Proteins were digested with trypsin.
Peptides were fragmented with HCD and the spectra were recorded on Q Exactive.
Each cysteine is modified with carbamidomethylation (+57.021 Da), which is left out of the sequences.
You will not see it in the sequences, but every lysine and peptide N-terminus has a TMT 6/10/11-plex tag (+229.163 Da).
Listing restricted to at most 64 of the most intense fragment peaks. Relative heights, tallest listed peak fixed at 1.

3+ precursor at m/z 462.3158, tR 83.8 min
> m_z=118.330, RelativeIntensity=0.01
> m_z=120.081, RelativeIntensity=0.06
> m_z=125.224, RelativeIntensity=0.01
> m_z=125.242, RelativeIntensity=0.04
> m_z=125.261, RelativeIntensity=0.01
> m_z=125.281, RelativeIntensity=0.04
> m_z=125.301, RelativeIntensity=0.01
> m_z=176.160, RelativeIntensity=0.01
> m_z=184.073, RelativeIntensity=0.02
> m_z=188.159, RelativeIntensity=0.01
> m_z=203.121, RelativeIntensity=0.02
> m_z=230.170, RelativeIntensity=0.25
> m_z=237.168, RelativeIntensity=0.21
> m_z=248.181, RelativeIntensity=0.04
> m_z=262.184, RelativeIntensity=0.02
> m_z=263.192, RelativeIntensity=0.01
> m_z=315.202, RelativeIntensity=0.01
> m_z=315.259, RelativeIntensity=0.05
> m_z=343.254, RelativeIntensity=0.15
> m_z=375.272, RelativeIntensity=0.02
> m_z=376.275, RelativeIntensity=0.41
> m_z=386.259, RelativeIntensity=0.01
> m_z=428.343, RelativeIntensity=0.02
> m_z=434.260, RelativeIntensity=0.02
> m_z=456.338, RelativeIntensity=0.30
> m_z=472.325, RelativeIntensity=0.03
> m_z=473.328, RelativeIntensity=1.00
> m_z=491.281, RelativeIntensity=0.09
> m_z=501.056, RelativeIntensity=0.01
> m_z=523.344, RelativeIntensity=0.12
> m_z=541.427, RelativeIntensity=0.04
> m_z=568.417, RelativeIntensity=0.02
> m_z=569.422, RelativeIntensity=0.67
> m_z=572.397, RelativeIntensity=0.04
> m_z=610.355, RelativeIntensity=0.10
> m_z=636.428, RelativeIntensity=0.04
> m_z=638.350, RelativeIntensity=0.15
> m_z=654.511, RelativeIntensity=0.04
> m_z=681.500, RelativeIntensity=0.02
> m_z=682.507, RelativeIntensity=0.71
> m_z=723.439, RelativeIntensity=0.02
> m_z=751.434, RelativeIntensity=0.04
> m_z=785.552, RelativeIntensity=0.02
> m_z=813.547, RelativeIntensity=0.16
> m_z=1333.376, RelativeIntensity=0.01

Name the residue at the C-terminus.
K (lysine).

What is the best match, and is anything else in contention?
ILLLMVPK (near certain)

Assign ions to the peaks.
376.275 y1, 473.328 y2, 237.168 y2(2+), 572.397 y3, 343.254 b1, 456.338 b2, 569.422 b3, 682.507 b4, 813.547 b5, 315.259 a1, 428.343 a2, 541.427 a3, 654.511 a4, 785.552 a5, 230.170 whole tag

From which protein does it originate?
Anion exchange protein (SLC4A1, A0A8C5BEH5), residues 810 to 817.

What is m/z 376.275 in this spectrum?
m/z 376.275 is identified as y1, representing the last residue (K), charge 1+.

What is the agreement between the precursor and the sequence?
m/z calculated: 462.3170. Resulting error: -2.7 ppm.